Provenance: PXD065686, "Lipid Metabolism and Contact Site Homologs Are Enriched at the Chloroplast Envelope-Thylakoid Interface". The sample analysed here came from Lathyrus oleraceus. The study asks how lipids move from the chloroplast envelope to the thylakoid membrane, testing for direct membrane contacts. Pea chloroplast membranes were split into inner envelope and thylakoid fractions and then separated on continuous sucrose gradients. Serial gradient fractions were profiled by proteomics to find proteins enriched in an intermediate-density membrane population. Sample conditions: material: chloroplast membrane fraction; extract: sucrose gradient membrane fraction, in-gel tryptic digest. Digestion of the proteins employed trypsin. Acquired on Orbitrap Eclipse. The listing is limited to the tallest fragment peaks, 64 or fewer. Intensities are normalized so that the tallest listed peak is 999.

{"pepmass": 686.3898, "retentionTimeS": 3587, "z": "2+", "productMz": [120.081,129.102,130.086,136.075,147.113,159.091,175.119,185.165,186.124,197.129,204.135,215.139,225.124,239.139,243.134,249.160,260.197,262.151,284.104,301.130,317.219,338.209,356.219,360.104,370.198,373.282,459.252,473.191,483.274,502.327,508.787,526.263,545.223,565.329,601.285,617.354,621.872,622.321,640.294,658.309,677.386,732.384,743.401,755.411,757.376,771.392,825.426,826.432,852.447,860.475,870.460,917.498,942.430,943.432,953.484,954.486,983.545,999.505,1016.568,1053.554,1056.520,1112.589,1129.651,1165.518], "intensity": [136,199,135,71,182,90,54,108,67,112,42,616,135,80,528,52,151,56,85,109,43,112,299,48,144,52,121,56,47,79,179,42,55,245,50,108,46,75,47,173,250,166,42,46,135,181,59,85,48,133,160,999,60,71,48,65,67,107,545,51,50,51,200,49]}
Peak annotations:
mz,ion
147.113,y1 +K
260.197,y2 +L
373.282,y3 +L
502.327,y4 +E
617.354,y5 +D
732.384,y6 +D
860.475,y7 +K
917.498,y8 +G
459.252,y8^2
1016.568,y9 +V
508.787,y9^2
1129.651,y10 +L
565.329,y10^2
621.872,y11^2 +L
243.134,b2 +EL
356.219,b3 +L
870.460,b8
999.505,b9 +E
1112.589,b10 +L
129.102,y1-H2O
130.086,y1-NH3
225.124,b2-H2O
338.209,b3-H2O
852.447,b8-H2O
215.139,a2
677.386,precursor-H2O^2
186.124,internal GK
360.104,internal DDE
473.191,internal DDEL
Top candidate: ELLVGKDDELLK (prob. 99%)
Formula: C61H106N14O21
Precursor mass error: -0.5 ppm
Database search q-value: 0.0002
Source protein: NAD(P)-binding domain-containing protein (KIW84_034442, A0A9D4Y402)
Position in protein: 262-273
Neutral mass: 1370.765 Da